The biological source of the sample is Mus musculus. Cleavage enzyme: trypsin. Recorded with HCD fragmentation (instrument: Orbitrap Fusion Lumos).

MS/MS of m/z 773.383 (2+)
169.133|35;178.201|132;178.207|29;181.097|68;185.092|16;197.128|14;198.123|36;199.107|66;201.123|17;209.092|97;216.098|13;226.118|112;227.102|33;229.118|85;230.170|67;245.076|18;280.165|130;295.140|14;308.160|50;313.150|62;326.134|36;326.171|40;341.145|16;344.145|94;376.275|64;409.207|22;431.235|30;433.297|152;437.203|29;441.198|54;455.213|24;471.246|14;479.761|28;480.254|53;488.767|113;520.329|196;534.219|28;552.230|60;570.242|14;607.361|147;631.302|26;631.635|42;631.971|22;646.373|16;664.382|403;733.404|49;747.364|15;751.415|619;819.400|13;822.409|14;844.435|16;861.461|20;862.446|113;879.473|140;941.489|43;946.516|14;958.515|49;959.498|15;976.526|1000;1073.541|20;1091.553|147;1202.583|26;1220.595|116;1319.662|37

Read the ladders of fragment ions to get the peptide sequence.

The precursor at m/z 773.383, charge 2+, has a neutral mass of 1544.751 Da.

y ions read from the C-terminal end; the starting point is water plus a proton (19.018):
y1 376.275: +357.257 = K(+229.16)
y2 433.297: +57.022 = G
y3 520.329: +87.032 = S
y4 607.361: +87.032 = S
y5 664.382: +57.021 = G
y6 751.415: +87.033 = S
y7 879.473: +128.058 = Q
y8 976.526: +97.053 = P
y9 1091.553: +115.027 = D
y10 1220.595: +129.042 = E
y11 1319.662: +99.067 = V
From the last y ion to the intact peptide (MH+): 226.10 = a gap consistent with E + P

The b series is read from the N-terminus and starts from a proton (1.007):
b2 227.102: +226.095 = a gap consistent with E + P
b3 326.171: +99.069 = V
b4 455.213: +129.042 = E
b5 570.242: +115.029 = D

What the steps support is [226.095]VEDPQSGSSGK[TMT6plex]; they leave the rest open.

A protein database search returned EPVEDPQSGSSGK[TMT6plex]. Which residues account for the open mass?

EP accounts for the 226.095 gap (calc. 226.095).
Total: 1544.752 Da calculated, 1544.751 Da from the precursor.

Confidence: near certain, 99%
Matched peaks: y1 = 376.275; y2 = 433.297; y3 = 520.329; y4 = 607.361; y5 = 664.382; y6 = 751.415; y7 = 879.473; y8 = 976.526; y8++ = 488.767; y9 = 1091.553; y10 = 1220.595; y11 = 1319.662; b2 = 227.102; b3 = 326.171; b4 = 455.213; b5 = 570.242; y5-H2O = 646.373; y6-H2O = 733.404; y7-H2O = 861.461; y7-NH3 = 862.446; y7-H2O++ = 431.235; y8-H2O = 958.515; y8-NH3 = 959.498; y8-H2O++ = 479.761; y8-NH3++ = 480.254; y9-H2O = 1073.541; y10-H2O = 1202.583; b2-H2O = 209.092; b3-H2O = 308.160; b4-H2O = 437.203; b5-H2O = 552.230; a2 = 199.107; int(PV-CO) = 169.133; int(PV) = 197.128; int(PQ-CO) = 198.123; int(VE-CO) = 201.123; int(QS) = 216.098; int(PQ) = 226.118; int(VE) = 229.118; int(ED) = 245.076; int(PQS-H2O) = 295.140; int(PQS) = 313.150; int(VED-H2O) = 326.134; int(DPQ) = 341.145; int(VED) = 344.145; int(PVED) = 441.198; whole tag = 230.170